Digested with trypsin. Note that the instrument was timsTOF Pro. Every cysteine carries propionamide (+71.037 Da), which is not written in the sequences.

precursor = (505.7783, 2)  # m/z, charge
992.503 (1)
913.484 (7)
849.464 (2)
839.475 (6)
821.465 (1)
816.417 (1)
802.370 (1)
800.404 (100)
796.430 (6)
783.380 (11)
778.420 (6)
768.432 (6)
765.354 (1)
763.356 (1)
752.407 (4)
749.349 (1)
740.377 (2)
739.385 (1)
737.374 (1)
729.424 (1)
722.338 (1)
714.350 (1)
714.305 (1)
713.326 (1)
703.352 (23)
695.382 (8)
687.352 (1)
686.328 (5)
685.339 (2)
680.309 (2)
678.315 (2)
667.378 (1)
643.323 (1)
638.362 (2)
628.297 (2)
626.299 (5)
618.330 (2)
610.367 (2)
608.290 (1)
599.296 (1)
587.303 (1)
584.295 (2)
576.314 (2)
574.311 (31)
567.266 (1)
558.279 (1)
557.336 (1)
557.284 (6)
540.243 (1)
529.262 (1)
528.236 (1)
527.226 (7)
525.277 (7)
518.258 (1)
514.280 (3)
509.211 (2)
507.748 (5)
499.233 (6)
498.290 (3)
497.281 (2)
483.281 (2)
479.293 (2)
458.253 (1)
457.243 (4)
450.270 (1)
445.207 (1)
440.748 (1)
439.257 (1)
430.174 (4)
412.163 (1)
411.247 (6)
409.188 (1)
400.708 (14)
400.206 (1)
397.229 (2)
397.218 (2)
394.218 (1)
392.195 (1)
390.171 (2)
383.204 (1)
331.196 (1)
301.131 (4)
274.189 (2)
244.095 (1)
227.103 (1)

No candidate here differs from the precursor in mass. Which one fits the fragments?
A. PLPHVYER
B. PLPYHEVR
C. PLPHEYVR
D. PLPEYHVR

D; PLPEYHVR. Looking at matched b and y ions, we get 5 for A, 7 for B, 7 for C and 9 for D.

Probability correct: 99%
Peak annotations: int(PE) 227.10; y2 274.19; int(YH) 301.13; y6-NH3^2 392.20; y3-NH3 394.22; y6^2 400.71; y3 411.25; int(EYH-H2O) 412.16; int(EYH) 430.17; y7^2 457.24; int(PEYH) 527.23; y4-NH3 557.28; y4 574.31; y5-H2O 685.34; y5-NH3 686.33; y5 703.35; b6 737.37; y6-NH3 783.38; y6 800.40; y7 913.48